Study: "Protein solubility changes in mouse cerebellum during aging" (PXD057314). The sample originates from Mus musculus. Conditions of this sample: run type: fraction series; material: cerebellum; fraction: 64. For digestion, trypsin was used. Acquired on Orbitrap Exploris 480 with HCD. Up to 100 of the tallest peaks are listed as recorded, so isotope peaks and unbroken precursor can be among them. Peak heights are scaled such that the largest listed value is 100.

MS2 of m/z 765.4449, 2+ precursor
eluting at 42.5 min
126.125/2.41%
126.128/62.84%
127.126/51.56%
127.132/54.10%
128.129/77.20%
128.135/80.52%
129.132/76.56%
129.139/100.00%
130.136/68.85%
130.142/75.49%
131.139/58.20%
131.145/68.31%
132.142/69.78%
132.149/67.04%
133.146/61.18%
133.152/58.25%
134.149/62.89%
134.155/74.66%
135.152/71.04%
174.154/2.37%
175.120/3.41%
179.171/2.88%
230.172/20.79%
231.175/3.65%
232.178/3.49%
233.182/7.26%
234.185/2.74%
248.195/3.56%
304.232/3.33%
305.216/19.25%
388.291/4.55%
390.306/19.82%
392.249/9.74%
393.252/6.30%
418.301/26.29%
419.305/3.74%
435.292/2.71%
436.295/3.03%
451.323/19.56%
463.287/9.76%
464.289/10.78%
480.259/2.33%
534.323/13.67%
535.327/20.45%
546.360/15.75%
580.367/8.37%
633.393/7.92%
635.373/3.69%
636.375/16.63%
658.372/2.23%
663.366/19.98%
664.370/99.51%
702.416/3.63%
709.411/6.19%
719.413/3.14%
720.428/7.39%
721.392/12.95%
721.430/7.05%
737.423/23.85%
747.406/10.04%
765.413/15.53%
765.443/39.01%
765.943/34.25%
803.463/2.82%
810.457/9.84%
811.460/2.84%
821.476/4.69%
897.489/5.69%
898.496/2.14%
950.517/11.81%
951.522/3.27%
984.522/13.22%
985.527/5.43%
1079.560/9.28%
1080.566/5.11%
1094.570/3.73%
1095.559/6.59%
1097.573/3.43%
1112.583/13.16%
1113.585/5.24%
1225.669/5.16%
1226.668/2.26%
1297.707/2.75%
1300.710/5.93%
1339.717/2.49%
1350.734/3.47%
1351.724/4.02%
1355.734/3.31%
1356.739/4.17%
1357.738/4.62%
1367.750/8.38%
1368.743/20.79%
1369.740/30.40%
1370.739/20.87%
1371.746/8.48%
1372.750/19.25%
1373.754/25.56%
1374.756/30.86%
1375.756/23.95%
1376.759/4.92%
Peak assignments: 451.323 = y1, 580.367 = y2, 709.411 = y3, 810.457 = y4, 897.489 = y5, 984.522 = y6, 1112.583 = y7, 418.301 = b1, 546.360 = b2, 633.393 = b3, 720.428 = b4, 821.476 = b5, 950.517 = b6, 1079.560 = b7, 1094.570 = y7-18, 1095.559 = y7-17, 702.416 = b4-18, 803.463 = b5-18, 390.306 = a1, 765.443 = precursor^2, 305.216 = intact tag, 126.125 = reporter ion, 126.128 = reporter ion, 127.126 = reporter ion, 127.132 = reporter ion, 128.129 = reporter ion, 128.135 = reporter ion, 129.132 = reporter ion, 129.139 = reporter ion, 130.136 = reporter ion, 130.142 = reporter ion, 131.139 = reporter ion, 131.145 = reporter ion, 132.142 = reporter ion, 132.149 = reporter ion, 133.146 = reporter ion, 133.152 = reporter ion, 134.149 = reporter ion, 134.155 = reporter ion, 135.152 = reporter ion, 419.305 = b1 iso1, 765.943 = precursor^2 iso1, 811.460 = y4 iso1, 898.496 = y5 iso1, 951.522 = b6 iso1, 985.527 = y6 iso1, 1080.566 = b7 iso1, 1113.585 = y7 iso1
Rank 1: [TMTpro]-IQSSTEEK[TMTpro]
Reliability: 0.99
Precursor mass error: +10.4 ppm
Cleavages seen: 7 of 7
Organism: Mus musculus
Observed mass: 1528.875 Da